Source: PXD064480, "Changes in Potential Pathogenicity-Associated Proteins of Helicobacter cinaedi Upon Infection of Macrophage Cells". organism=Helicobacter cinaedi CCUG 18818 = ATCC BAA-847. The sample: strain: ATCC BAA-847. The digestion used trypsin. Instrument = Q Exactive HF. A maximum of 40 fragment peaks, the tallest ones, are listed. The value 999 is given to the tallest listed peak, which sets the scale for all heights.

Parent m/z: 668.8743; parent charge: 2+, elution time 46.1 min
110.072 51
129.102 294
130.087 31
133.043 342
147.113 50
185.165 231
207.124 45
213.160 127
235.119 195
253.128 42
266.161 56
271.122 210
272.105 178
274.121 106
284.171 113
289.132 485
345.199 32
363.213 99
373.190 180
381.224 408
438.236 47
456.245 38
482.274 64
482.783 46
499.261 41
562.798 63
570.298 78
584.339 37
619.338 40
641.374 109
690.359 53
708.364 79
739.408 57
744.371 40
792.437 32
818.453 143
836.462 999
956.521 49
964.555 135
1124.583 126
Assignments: 110.072 imm. H, 129.102 y1-H2O, 130.087 y1-NH3, 133.043 imm. C(cam), 147.113 y1, 185.165 a2, 207.124 internal PH-CO, 213.160 b2, 235.119 internal PH, 266.161 y2-H2O, 274.121 internal LC(cam), 284.171 y2, 289.132 internal C(cam)K, 345.199 a3, 363.213 y3-H2O, 373.190 b3, 381.224 y3, 456.245 internal PGSIT, 482.274 y4, 482.783 y9^2+, 562.798 y10^2+, 619.338 y11^2+, 739.408 y7, 818.453 y8-H2O, 836.462 y8, 956.521 b9, 964.555 y9, 1124.583 y10
Sequences that fit:
* VLC(cam)KPGSITPHK | 99%
Calculated mass: 1335.7333 Da
Intensity explained: 83%
Protein match: Elongation factor Tu (tuf, A0AAI8QHM7)
Protein positions: 297-308
Protein's organism: Helicobacter cinaedi
Measured neutral mass: 1335.734 Da
Cleavage: one end was not made by the enzyme
Residues whose order the peaks leave open: G6-I8